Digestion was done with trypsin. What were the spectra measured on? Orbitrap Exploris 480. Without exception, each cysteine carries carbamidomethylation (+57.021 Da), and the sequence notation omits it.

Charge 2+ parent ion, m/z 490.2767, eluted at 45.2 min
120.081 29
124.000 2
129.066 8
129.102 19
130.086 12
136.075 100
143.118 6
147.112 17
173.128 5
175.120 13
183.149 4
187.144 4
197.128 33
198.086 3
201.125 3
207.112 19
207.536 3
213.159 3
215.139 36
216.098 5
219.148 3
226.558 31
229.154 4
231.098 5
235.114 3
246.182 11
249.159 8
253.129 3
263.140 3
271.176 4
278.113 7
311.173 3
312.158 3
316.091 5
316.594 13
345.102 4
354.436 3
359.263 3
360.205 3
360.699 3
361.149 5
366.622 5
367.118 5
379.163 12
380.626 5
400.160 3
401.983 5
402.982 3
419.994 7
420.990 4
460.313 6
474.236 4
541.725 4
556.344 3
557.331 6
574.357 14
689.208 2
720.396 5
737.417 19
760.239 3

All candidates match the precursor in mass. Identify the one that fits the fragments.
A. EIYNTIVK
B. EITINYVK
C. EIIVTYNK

Selected: A, EIYNTIVK. Matching b and y ions: 6 for A, 3 for B and 4 for C.

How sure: 99%
Explained peaks: {"129.102": "y1-H2O", "130.086": "y1-NH3", "136.075": "imm. Y", "147.112": "y1", "198.086": "int(NT-H2O)", "213.159": "int(IV)", "215.139": "a2", "216.098": "int(NT)", "229.154": "y2-NH3", "246.182": "y2", "278.113": "int(YN)", "359.263": "y3", "360.205": "y6-H2O^2", "360.699": "y6-NH3^2", "361.149": "int(YNT-H2O)", "379.163": "int(YNT)", "460.313": "y4", "556.344": "y5-H2O", "557.331": "y5-NH3", "574.357": "y5", "720.396": "y6-NH3", "737.417": "y6"}